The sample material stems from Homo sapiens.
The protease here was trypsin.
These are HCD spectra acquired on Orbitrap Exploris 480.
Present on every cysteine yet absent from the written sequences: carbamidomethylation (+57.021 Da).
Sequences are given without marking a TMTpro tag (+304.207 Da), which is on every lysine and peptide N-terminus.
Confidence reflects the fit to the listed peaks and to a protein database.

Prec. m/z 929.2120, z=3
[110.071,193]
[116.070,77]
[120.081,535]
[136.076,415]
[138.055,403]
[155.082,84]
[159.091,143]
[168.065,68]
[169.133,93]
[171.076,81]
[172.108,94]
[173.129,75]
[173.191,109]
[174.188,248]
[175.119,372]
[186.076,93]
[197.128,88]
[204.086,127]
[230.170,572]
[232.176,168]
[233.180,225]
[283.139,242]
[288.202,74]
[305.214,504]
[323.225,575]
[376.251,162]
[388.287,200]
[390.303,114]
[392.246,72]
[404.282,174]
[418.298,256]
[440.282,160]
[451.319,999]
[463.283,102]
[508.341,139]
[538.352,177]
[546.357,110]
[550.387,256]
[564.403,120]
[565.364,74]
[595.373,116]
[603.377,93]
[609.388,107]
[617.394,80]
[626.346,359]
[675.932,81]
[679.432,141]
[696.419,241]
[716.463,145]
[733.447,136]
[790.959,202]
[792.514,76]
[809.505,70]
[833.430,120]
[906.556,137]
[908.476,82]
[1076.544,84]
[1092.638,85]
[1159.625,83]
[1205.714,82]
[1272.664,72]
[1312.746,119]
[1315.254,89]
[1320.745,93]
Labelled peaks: no assignments
First choice: unknown
Precursor neutral mass: 2784.614 Da